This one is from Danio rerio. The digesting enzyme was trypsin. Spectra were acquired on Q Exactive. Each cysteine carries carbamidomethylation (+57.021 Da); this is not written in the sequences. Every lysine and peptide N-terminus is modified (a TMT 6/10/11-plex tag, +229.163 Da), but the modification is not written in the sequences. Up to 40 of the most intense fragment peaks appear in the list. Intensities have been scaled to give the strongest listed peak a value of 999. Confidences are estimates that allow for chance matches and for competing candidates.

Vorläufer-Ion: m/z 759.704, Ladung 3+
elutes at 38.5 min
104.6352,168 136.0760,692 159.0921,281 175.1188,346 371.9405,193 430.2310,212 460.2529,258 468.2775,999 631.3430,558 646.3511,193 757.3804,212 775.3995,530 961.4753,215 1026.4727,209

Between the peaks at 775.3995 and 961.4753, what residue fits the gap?
Difference 186.0758, in line with tryptophan (W) (residue mass 186.0793).

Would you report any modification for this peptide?
No modification to report.

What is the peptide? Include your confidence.
THYLDNTNQWESVGIDR
How sure: firm, 99%

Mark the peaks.
136.0760 is imm. Y; 159.0921 is imm. W; 175.1188 is y1; 430.2310 is b5²⁺; 460.2529 is y4; 468.2775 is b2; 631.3430 is b3; 646.3511 is y6; 757.3804 is y7-H2O; 775.3995 is y7; 961.4753 is y8

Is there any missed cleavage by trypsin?
Missed cleavages: none.

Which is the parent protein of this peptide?
Complement C3a, tandem duplicate 3 (c3a.3, F1QX13), residues 1016 to 1032.

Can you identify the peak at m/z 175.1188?
Assignment for m/z 175.1188: y1, i.e. the last residue (R), charge 1+.